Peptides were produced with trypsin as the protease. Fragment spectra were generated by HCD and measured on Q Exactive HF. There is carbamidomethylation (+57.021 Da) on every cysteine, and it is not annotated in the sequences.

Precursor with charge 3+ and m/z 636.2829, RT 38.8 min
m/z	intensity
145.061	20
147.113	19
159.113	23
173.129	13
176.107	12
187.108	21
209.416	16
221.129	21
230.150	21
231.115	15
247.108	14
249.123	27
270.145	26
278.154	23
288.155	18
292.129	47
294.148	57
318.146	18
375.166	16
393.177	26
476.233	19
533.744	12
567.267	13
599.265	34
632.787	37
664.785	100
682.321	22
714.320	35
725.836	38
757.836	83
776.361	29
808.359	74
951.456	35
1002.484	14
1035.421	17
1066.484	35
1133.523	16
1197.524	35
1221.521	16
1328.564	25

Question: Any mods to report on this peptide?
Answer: Yes, it bears oxidation on M16.

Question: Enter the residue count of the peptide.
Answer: The peptide has 17 residues.

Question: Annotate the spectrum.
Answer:
145.061	b2
147.113	y1
159.113	SV-CO internal
187.108	SV internal
221.129	FT-CO internal
230.150	y2-CH4SO
231.115	VM internal
249.123	FT internal
270.145	TSV-H2O internal
288.155	TSV internal
292.129	b3
294.148	y2
318.146	SVM internal
375.166	b4-H2O
393.177	b4
476.233	y8++
533.744	y9++
567.267	y10-CH4SO++
599.265	y10++
632.787	y11-CH4SO++
664.785	y11++
682.321	y12-CH4SO++
714.320	y12++
725.836	y13-CH4SO++
757.836	y13++
776.361	y14-CH4SO++
808.359	y14++
951.456	y8
1002.484	y9-CH4SO
1066.484	y9
1133.523	y10-CH4SO
1197.524	y10
1328.564	y11

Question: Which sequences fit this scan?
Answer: SGFTSVMMDGSLREDM(ox)K
Confidence: near certain
Could also be: none

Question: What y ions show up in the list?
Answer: y1, y2, y8, y9, y10, y11, y12, y13 and y14.

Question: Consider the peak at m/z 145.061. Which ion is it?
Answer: Assignment for m/z 145.061: b2, i.e. the first 2 residues (SG), charge 1+.

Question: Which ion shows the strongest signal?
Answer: The ion y11++ accounts for m/z 664.785: the last 11 residues (MMDGSLREDMK), charge 2+.